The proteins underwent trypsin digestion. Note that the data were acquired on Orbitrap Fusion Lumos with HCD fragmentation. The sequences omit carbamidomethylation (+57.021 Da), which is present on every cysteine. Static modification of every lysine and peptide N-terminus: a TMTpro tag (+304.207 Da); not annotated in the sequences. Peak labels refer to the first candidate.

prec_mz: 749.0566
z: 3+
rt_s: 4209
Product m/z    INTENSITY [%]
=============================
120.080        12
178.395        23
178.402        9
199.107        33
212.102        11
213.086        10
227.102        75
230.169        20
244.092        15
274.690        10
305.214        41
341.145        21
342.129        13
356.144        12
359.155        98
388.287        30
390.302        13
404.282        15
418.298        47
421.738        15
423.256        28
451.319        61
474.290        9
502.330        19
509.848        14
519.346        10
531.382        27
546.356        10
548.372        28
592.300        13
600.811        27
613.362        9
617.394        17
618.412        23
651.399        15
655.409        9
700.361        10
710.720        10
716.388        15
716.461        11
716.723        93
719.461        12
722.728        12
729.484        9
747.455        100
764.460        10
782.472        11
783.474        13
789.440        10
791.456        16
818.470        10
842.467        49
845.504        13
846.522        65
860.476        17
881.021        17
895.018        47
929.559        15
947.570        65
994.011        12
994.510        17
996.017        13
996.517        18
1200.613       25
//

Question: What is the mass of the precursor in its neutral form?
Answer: Computed: 2244.148 Da. Method: (m/z − 1.00728) × 3.

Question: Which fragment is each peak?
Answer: 199.107 -> internal TP, 213.086 -> internal PD, 227.102 -> internal PE, 244.092 -> y2-H2O, 305.214 -> cleaved tag, 341.145 -> y3-H2O, 342.129 -> y3-NH3, 359.155 -> y3, 390.302 -> a1, 418.298 -> b1, 531.382 -> b2, 600.811 -> y8-H3PO4++, 618.412 -> b3, 719.461 -> a4, 747.455 -> b4, 791.456 -> y4, 846.522 -> b5, 860.476 -> y5-H3PO4, 895.018 -> b11-H3PO4++, 929.559 -> b6-H2O, 947.570 -> b6, 1200.613 -> y8-H3PO4

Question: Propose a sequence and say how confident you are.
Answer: {"ILSEVTPDQS(+79.97)KPEN": 0.99}

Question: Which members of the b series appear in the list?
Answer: b1, b2, b3, b4, b5 and b6.

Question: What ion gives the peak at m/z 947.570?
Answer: Ion b6 is the peak at m/z 947.570: the first 6 residues (ILSEVT), charge 1+.

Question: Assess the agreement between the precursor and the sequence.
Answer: Taking 749.0585 as the calculated m/z, the error equals -2.5 ppm.

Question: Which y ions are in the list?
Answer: y3 and y4.